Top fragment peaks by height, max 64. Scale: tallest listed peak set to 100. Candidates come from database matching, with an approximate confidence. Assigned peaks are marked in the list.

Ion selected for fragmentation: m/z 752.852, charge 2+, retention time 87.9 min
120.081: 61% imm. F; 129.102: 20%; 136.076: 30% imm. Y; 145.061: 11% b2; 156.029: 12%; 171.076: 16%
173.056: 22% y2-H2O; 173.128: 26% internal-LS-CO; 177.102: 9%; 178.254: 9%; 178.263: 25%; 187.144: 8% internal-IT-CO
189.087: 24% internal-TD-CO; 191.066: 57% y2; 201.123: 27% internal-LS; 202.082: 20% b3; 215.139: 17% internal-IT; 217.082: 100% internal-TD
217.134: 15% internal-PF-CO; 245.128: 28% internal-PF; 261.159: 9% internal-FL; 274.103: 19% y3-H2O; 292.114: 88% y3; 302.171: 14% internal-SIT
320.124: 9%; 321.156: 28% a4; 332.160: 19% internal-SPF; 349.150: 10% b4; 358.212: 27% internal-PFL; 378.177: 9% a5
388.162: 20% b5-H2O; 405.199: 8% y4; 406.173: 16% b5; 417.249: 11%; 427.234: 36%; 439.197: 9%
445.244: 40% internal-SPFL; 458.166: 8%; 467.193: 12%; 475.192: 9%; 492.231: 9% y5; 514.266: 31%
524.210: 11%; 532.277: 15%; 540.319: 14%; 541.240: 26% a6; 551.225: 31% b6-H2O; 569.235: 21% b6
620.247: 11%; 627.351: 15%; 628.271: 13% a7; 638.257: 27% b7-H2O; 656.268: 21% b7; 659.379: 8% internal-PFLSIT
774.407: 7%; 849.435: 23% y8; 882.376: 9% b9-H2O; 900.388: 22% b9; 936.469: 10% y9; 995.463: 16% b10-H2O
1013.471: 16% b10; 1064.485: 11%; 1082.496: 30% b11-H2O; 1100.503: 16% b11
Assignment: SGGFGYSPFLSITDG 0.99
Share of listed intensity explained: 78% | Source protein: Myeloid leukemia factor 2 (MLF2, Q15773) | Taxon: Homo sapiens | Neutral mass: 1503.689 Da

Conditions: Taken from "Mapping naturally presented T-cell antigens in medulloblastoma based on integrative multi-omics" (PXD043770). The sample was obtained from Homo sapiens. Experimental condition: material: brain tumor tissue; clinical group: medulloblastoma; extract: HLA class II immunoprecipitation (Tü39 and L243). There was no protease digestion in this experiment. Acquired on Orbitrap Fusion Lumos with HCD.